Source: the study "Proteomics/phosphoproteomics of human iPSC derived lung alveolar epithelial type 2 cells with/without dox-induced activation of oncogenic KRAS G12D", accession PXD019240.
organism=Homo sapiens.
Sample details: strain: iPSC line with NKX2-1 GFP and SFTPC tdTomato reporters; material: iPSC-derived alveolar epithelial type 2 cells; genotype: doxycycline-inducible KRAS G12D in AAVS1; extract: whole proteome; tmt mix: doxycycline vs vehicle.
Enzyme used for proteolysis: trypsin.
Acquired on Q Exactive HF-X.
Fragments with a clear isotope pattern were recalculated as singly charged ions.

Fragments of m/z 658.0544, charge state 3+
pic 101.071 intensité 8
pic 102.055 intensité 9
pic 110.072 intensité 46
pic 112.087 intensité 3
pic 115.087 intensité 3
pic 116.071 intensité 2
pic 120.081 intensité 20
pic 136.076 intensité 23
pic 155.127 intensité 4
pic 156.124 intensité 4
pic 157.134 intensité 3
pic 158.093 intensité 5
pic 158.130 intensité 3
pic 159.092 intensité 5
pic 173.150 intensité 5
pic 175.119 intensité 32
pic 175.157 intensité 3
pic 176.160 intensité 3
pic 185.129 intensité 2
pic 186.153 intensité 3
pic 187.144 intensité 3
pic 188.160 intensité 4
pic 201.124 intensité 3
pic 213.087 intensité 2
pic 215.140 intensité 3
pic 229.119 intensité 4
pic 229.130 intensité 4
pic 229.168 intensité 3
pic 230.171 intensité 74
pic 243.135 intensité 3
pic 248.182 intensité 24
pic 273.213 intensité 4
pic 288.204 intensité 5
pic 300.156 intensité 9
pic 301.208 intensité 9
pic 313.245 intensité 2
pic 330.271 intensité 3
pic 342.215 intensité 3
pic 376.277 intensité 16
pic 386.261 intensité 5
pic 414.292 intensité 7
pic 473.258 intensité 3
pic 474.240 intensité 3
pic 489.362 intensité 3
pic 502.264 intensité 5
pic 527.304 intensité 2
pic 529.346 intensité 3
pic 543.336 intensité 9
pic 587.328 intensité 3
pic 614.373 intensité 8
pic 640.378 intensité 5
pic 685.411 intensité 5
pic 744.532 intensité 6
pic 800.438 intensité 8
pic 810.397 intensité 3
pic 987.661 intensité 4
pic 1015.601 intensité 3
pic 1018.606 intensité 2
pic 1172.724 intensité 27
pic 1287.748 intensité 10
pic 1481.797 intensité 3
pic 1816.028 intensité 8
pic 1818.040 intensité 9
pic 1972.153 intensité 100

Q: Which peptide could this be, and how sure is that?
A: {"[TMT6plex]-ALEAAN[Deamidated]GELEVK[TMT6plex]IR": "confident"}

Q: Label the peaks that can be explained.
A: immonium E = 102.055; immonium R-NH3 = 112.087; y1-NH3 = 158.093; y1 = 175.119; whole tag = 230.171; a1 = 273.213; y2 = 288.204; int. GEL = 300.156; b1 = 301.208; b2 = 414.292; b3 = 543.336; b4 = 614.373; b5 = 685.411; y4 = 744.532; b6 = 800.438; y8 = 1172.724; y9 = 1287.748; parent = 1972.153

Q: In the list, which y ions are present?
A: y1, y2, y4, y8 and y9.